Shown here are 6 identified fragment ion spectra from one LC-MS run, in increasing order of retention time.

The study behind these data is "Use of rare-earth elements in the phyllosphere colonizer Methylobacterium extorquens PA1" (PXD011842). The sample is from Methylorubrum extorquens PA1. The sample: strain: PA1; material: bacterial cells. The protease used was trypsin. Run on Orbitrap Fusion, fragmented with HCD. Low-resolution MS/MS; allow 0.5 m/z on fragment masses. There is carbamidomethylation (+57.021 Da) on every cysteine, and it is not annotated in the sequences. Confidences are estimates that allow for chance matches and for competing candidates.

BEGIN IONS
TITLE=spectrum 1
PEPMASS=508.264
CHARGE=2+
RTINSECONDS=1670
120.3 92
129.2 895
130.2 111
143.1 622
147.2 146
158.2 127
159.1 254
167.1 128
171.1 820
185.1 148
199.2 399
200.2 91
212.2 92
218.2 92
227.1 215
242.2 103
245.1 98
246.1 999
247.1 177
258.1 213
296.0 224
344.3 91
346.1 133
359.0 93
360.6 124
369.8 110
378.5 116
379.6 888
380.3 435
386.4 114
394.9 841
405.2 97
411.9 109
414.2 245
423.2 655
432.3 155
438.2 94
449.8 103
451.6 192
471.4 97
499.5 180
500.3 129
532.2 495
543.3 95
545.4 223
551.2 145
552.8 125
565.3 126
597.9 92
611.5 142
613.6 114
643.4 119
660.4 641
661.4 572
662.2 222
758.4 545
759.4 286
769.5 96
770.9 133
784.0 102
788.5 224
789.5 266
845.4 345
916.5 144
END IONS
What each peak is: 147.2 (y1), 218.2 (y2), 346.1 (y3), 532.2 (y4), 758.4 (y6), 379.6 (y6 2+), 845.4 (y7), 423.2 (y7 2+), 916.5 (y8), 171.1 (b2), 258.1 (b3), 129.2 (y1-H2O), 143.1 (a2), 499.5 (parent-H2O 2+), 159.1 (W immonium), 759.4 (y6 iso1)
Peptide call: VASPEWQAK (99%)
Chemical formula: C46H70N12O14
Calculated mass: 1014.5134 Da
Intensity explained: 41%
Neutral mass: 1014.513 Da
Order not shown by the fragments: P4-E5

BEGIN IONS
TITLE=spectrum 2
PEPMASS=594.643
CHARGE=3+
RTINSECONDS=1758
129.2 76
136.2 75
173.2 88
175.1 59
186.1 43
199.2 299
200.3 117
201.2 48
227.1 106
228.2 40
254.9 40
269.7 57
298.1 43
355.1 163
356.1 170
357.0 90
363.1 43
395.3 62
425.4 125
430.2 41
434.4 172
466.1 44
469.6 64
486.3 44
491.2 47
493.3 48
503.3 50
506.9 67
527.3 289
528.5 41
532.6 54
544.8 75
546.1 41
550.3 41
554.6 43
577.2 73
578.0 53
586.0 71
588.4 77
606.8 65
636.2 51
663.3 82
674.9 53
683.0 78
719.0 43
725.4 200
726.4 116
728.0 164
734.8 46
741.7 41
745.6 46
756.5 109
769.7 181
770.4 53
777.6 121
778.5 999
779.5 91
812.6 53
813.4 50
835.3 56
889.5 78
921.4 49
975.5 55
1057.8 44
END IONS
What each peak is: 175.1 (y1), 430.2 (y4), 527.3 (y5), 725.4 (y7), 663.3 (y12 2+), 728.0 (y13 2+), 778.5 (y14 2+), 227.1 (b2), 1057.8 (b9), 769.7 (y14-H2O 2+), 199.2 (a2), 726.4 (y7 iso1)
Peptide call: LLTENRDNTPTPTGPR (99%)
Chemical formula: C74H124N24O27
Calculated mass: 1780.9068 Da
Intensity explained: 42%
Neutral mass: 1780.907 Da
Order not shown by the fragments: N5-T9, P10-T11, T13-P15

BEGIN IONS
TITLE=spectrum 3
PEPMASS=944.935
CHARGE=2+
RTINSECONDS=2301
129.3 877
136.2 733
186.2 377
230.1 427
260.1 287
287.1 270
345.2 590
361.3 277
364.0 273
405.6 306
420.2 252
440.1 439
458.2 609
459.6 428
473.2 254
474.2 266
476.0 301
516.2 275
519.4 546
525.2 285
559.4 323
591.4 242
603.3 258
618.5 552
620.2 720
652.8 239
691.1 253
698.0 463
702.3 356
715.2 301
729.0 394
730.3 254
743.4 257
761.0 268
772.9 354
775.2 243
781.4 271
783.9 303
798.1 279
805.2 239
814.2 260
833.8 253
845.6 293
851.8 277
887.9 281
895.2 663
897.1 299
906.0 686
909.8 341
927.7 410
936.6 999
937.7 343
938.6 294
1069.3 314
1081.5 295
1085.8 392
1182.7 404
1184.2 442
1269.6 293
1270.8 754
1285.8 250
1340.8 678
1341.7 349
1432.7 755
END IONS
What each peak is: 260.1 (y2), 361.3 (y3), 458.2 (y4), 618.5 (y5), 781.4 (y6), 1081.5 (y9), 1182.7 (y10), 1269.6 (y11), 1340.8 (y12), 230.1 (b2), 287.1 (b3), 620.2 (b6), 519.4 (b10 2+), 129.3 (y1-H2O), 603.3 (b6-NH3), 136.2 (Y immonium), 1341.7 (y12 iso1)
Peptide call: TKGMMASTNDAYCPTLK (99%)
Chemical formula: C78H129N21O27S3
Calculated mass: 1887.8529 Da
Intensity explained: 31%
Neutral mass: 1887.855 Da
Order not shown by the fragments: T1-K2, N9-D10, L16-K17

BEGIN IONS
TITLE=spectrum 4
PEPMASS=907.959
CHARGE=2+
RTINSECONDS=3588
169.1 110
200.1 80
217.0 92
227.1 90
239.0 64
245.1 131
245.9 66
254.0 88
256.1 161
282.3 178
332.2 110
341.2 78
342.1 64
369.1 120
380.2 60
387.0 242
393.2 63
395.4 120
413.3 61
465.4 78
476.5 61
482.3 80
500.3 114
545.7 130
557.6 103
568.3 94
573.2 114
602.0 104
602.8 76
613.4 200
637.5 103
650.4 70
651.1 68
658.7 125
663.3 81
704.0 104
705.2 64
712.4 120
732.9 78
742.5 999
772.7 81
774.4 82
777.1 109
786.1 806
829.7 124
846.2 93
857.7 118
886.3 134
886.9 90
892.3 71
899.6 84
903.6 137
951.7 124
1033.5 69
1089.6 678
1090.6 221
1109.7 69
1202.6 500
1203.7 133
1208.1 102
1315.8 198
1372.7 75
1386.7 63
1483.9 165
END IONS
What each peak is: 637.5 (y5), 774.4 (y6), 903.6 (y7), 1089.6 (y9), 545.7 (y9 2+), 1202.6 (y10), 602.0 (y10 2+), 1315.8 (y11), 658.7 (y11 2+), 1386.7 (y12), 1483.9 (y13), 742.5 (y13 2+), 786.1 (y14 2+), 245.1 (b2), 332.2 (b3), 500.3 (b5), 613.4 (b6), 227.1 (b2-H2O), 482.3 (b5-H2O), 1090.6 (y9 iso1), 1203.7 (y10 iso1)
Peptide call: MLSPAILGEEHYEVAR (99%)
Chemical formula: C80H127N21O25S
Calculated mass: 1813.9033 Da
Intensity explained: 56%
Neutral mass: 1813.903 Da
Order not shown by the fragments: M1-L2, G8-E9, Y12-R16

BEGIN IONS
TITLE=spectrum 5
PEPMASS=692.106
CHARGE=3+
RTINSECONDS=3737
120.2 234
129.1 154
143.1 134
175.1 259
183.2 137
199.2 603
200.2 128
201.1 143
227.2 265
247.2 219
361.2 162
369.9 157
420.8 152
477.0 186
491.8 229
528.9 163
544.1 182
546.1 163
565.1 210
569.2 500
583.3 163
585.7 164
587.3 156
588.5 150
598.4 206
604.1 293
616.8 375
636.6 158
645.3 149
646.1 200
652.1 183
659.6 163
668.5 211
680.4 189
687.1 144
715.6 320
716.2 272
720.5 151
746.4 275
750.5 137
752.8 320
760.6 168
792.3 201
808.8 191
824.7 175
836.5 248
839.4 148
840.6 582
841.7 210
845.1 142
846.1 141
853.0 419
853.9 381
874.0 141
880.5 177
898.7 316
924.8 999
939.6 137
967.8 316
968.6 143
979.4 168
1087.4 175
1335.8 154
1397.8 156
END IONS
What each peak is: 361.2 (y3), 840.6 (y8), 420.8 (y8 2+), 939.6 (y9), 824.7 (y16 2+), 924.8 (y18 2+), 616.8 (y18 3+), 227.2 (b2), 715.6 (b14 2+), 129.1 (y1-H2O), 199.2 (a2), 841.7 (y8 iso1)
Peptide call: LLAEGKKPIQGVPVLLGITK (90%)
Chemical formula: C97H172N24O25
Calculated mass: 2073.2925 Da
Intensity explained: 28%
Neutral mass: 2073.296 Da
Order not shown by the fragments: A3-E4, G5-G11, P13-V14, L15-G17, I18-K20

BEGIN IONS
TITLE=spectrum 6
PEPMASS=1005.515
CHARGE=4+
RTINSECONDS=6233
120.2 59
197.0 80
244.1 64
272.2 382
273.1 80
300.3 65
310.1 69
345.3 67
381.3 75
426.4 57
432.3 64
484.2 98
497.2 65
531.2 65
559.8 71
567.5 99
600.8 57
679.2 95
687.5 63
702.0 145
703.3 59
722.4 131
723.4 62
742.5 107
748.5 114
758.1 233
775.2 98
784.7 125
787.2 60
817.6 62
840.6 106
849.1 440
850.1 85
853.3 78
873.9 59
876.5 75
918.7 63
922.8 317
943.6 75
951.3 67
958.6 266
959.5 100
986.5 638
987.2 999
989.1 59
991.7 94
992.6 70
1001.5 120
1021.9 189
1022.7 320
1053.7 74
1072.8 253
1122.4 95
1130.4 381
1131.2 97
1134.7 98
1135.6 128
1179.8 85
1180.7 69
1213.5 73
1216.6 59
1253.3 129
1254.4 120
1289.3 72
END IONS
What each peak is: 849.1 (y16 2+), 922.8 (y17 2+), 986.5 (y19 2+), 1021.9 (y20 2+), 1072.8 (y21 2+), 1130.4 (y22 2+), 1179.8 (y23 2+), 817.6 (b7), 1134.7 (b10), 722.4 (b13 2+), 758.1 (b14 2+), 989.1 (b18 2+), 120.2 (F immonium)
Peptide call: LMETADRFGLPVLAFVDTAGAFPGIEAEERGQAEAIAR (90%)
Chemical formula: C178H280N48O56S
Calculated mass: 4018.0259 Da
Intensity explained: 33%
Neutral mass: 4018.031 Da
Order not shown by the fragments: L1-R7, F8-L10, P11-L13, G20-A21, P23-R38